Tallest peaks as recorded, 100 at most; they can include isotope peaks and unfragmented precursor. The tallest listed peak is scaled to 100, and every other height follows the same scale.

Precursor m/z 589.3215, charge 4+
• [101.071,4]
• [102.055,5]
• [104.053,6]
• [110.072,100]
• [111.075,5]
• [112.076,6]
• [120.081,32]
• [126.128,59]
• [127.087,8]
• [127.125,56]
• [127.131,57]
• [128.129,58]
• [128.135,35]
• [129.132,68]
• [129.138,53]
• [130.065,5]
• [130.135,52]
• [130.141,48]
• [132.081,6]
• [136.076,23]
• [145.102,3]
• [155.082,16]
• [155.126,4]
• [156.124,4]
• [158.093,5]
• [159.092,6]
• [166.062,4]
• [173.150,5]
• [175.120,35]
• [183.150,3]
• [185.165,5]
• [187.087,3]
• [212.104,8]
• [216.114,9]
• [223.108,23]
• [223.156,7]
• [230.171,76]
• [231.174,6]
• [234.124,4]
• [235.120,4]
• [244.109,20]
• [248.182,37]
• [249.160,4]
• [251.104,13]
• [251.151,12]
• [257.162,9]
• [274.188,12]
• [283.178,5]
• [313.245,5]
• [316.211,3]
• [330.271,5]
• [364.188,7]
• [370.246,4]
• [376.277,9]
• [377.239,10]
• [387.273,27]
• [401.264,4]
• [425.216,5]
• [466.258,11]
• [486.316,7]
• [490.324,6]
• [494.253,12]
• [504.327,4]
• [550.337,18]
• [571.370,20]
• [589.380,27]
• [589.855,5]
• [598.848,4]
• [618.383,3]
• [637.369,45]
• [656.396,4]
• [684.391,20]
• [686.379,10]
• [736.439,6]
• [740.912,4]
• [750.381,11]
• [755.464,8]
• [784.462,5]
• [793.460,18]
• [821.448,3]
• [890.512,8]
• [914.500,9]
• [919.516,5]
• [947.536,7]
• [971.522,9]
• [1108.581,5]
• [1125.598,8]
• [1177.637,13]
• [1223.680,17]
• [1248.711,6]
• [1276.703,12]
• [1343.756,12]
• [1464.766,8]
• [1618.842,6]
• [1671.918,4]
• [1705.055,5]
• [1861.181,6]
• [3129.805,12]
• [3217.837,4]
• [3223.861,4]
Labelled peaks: y(1) = 175.120, y(2) = 274.188, y(3) = 387.273, y(4) = 550.337, y(5) = 637.369, y(6) = 736.439, y(7) = 793.460, y(8) = 890.512, y(9) = 947.536, b(2) = 244.109, b(4) = 494.253, b(8) = 1177.637, b(9) = 1276.703, b(11) = 1464.766, b(13) = 1618.842, y(1)-NH3 = 158.093, y(2)-NH3 = 257.162, y(3)-NH3 = 370.246, a(2) = 216.114, a(4) = 466.258, a(9) = 1248.711, int. GP-CO = 127.087, int. GP = 155.082, int. PN = 212.104, int. SY-CO = 223.108, int. LH-CO = 223.156, int. HP = 235.120, int. SY = 251.104, int. LH = 251.151, int. SYL = 364.188, int. PNDK[+229.1629] = 684.391, int. PNDK[+229.1629]VM = 914.500, M immonium = 104.053, H immonium = 110.072, Y immonium = 136.076, W immonium = 159.092, whole tag = 230.171, reporter = 126.128, reporter = 127.125, reporter = 127.131, reporter = 128.129, reporter = 128.135, reporter = 129.132, reporter = 129.138, reporter = 130.135, reporter = 130.141, H immonium M+1 = 111.075, whole tag M+1 = 231.174
Rank 1: GWLHPNDK[+229.1629]VMGPGVSYLVR [confident]
Mods: a TMT 6/10/11-plex tag on K8; Share of listed intensity explained: 74%; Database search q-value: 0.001; From protein: SHC-transforming protein 1 (SHC1, P29353); Organism: Homo sapiens; Order taken from the database: G1-W2, L3-H4, P5-K8

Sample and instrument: The sample was sourced from Homo sapiens. Experimental condition: strain: iPSC line with NKX2-1 GFP and SFTPC tdTomato reporters; material: iPSC-derived alveolar epithelial type 2 cells; genotype: doxycycline-inducible KRAS G12D in AAVS1; extract: whole proteome; tmt mix: doxycycline vs vehicle. Peptides were produced with trypsin as the protease. MS/MS acquired on Q Exactive HF-X. Fragment m/z values are singly charged equivalents where a charge could be assigned, and as recorded otherwise.